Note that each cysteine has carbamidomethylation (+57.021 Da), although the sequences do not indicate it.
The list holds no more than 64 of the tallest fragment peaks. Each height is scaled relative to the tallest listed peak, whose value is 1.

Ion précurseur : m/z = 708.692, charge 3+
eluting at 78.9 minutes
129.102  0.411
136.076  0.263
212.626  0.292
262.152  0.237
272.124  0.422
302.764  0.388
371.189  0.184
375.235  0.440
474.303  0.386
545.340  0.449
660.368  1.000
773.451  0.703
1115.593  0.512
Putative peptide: GVDVYFDNVGGDILDAVLSR (90%)
Calculated monoisotopic mass: 2123.0535 Da; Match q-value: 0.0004
Peak identities:
129.102,a2
136.076,imm(Y)
262.152,y2
272.124,b3
371.189,b4
375.235,y3
474.303,y4
545.340,y5
660.368,y6
773.451,y7

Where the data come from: Enzymatic digestion was performed using trypsin.